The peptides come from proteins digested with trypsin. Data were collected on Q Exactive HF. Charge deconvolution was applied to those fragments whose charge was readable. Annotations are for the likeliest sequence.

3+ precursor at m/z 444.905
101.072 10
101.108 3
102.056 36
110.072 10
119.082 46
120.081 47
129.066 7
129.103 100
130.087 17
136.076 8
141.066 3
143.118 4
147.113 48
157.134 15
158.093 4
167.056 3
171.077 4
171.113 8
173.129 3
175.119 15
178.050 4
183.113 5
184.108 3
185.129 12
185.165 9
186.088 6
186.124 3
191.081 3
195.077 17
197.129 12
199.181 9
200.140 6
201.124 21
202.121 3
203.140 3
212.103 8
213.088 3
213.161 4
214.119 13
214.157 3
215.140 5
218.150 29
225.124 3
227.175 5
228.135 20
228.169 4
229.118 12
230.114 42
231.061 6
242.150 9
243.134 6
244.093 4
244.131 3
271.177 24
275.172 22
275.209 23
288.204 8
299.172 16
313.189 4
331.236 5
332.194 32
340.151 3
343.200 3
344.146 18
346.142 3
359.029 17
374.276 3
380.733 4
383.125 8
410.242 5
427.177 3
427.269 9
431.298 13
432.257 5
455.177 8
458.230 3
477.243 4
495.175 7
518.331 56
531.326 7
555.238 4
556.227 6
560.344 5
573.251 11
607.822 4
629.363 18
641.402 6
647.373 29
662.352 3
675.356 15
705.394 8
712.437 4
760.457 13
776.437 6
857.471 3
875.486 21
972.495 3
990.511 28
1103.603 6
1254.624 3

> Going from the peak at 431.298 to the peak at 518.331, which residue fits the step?
Between the peaks lies a gap of 87.033, matching serine (S), for which the residue mass is 87.032.

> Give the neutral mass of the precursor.
First m/z − 1.00728, then × 3: 1331.693 Da.

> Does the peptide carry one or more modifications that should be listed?
No modification to report.

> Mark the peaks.
imm Q 101.072; imm K 101.108; imm E 102.056; y1-H2O 129.103; y1-NH3 130.087; y1 147.113; a2 202.121; b2-H2O 212.103; b2-NH3 213.088; b2 230.114; internal SGV 244.131; y2 275.209; b3 343.200; internal LDD 344.146; y3 374.276; y7++ 380.733; y4 431.298; b4 458.230; y5 518.331; b5-H2O 555.238; b5-NH3 556.227; b5 573.251; y11-NH3++ 607.822; y6-H2O 629.363; y6 647.373; y7 760.457; y8-H2O 857.471; y8 875.486; y9-H2O 972.495; y9 990.511; y10 1103.603

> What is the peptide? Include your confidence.
TQLDDLESGVKK
Match probability: 99%

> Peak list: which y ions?
y1, y2, y3, y4, y5, y6, y7, y8, y9 and y10.

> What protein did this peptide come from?
ESAT-6-like protein (esxA, A0ABY3YXD0), residues 28 to 39.

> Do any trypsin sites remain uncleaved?
The peptide has 1, after K11.

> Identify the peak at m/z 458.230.
The peak at m/z 458.230 is assigned to b4, which represents the first 4 residues (TQLD), charge 1+.